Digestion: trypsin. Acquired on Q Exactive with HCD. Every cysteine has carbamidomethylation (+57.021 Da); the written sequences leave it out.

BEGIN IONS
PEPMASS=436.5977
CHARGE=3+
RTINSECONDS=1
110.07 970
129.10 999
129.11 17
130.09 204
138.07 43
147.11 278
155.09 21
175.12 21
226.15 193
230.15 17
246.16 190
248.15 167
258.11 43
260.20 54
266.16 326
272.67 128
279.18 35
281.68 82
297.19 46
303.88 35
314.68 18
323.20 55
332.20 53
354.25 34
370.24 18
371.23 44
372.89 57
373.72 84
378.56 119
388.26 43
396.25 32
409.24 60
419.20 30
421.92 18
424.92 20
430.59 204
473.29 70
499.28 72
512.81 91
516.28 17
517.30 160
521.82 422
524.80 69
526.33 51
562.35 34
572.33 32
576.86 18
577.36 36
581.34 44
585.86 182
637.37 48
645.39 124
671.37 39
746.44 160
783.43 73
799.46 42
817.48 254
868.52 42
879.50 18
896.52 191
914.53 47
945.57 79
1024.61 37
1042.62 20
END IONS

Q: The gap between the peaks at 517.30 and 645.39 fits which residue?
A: A difference of 128.09 is observed; it matches lysine (K), residue mass 128.09.

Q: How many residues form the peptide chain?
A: It contains 11 residues.

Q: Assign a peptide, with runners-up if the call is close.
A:
1) HKPKATKEQLK [0.99]

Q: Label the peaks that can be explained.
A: imm H = 110.07; y1-H2O = 129.10; y1-NH3 = 130.09; y1 = 147.11; internal-KP = 226.15; internal-TK = 230.15; b4++ = 246.16; b2-H2O = 248.15; internal-EQ = 258.11; y2 = 260.20; b2 = 266.16; b5-H2O++ = 272.67; b5++ = 281.68; internal-PKA = 297.19; y5-NH3++ = 314.68; y5++ = 323.20; b6++ = 332.20; internal-KPK = 354.25; y3-H2O = 370.24; y3-NH3 = 371.23; y6++ = 373.72; y3 = 388.26; b7++ = 396.25; y7++ = 409.24; precursor-H2O+++ = 430.59; y8++ = 473.29; y4-H2O = 499.28; y9-H2O++ = 512.81; b9-NH3++ = 516.28; y4 = 517.30; y9++ = 521.82; b9++ = 524.80; internal-PKATK = 526.33; b5 = 562.35; b10-H2O++ = 572.33; y10-H2O++ = 576.86; b10++ = 581.34; y10++ = 585.86; y5 = 645.39; y6 = 746.44; y7-H2O = 799.46; y7 = 817.48; y8 = 945.57; y9-H2O = 1024.61; y9 = 1042.62

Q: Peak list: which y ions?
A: y1, y2, y3, y4, y5, y6, y7, y8, y9 and y10.

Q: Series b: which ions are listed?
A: b2, b4, b5, b6, b7, b9 and b10.

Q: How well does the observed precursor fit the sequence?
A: -0.6 ppm, based on a calculated m/z of 436.5980.